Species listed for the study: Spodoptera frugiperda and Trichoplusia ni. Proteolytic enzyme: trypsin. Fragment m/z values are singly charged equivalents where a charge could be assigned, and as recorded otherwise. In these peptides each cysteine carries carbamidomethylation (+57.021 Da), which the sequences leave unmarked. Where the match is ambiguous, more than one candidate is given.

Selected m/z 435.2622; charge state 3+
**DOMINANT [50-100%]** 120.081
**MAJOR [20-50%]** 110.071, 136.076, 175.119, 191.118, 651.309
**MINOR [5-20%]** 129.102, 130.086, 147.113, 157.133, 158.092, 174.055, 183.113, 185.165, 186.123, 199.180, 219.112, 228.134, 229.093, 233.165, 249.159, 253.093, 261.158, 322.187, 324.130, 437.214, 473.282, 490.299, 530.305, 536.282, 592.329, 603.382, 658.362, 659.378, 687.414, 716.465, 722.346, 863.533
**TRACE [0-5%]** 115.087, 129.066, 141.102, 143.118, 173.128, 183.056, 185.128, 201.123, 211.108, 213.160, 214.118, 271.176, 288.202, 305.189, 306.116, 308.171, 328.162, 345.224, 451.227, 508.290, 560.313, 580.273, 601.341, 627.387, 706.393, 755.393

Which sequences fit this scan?
LNNVFIIGKGTK
Conf.: almost certain, 99%

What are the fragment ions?
imm. F at 120.081; y(1)-H2O at 129.102; y(1)-NH3 at 130.086; y(1) at 147.113; b(2)-NH3 at 211.108; b(2) at 228.134; int NNV at 328.162; y(5) at 490.299; y(6) at 603.382; y(7) at 716.465; y(8) at 863.533

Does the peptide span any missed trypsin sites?
1: after K9.